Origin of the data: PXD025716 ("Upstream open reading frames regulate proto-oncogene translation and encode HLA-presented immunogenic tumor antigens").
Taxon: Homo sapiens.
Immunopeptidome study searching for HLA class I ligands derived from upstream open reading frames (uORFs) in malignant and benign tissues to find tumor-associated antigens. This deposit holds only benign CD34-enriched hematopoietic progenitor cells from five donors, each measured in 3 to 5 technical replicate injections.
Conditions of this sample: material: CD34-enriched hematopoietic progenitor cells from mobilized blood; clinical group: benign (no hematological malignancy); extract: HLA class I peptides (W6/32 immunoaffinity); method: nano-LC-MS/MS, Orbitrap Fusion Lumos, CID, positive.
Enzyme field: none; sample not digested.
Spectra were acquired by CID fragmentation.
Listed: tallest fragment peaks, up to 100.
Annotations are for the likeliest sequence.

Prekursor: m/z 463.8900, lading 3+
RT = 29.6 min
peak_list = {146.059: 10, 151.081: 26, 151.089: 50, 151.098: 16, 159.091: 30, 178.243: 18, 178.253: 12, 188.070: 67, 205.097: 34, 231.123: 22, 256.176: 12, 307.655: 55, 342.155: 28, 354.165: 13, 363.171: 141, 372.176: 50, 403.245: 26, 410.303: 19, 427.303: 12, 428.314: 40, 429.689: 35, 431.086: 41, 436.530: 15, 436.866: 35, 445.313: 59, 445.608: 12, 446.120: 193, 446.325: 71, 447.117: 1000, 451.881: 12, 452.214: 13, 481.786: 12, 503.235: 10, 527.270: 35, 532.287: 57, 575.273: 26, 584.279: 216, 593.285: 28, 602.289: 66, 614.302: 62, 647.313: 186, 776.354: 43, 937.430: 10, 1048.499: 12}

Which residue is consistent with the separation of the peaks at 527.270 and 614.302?
The step is 87.032; serine (S) has residue mass 87.032 and matches it.

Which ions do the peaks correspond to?
* 584.279 = b10-H2O++
* 647.313 = b5+
* 363.171 = y6-H2O++
* 614.302 = y5+
* 532.287 = b4+
* 307.655 = y5++
* 372.176 = y6++
* 776.354 = b6+
* 429.689 = y7++
* 527.270 = y4+
* 205.097 = y1+
* 159.091 = immonium W
* 342.155 = y2+
* 593.285 = b10++
* 403.245 = b3+
* 1048.499 = b9+
* 256.176 = b2+

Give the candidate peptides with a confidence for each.
RVFEDESGKHW
Probability correct: 99%

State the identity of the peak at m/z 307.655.
You are looking at y5++ at m/z 307.655, which corresponds to the last 5 residues (SGKHW), charge 2+.

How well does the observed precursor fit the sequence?
A theoretical m/z of 463.8897 puts the error at +0.6 ppm.

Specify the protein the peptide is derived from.
D-aminoacyl-tRNA deacylase 1 (DTD1, Q8TEA8), residues 53 to 63.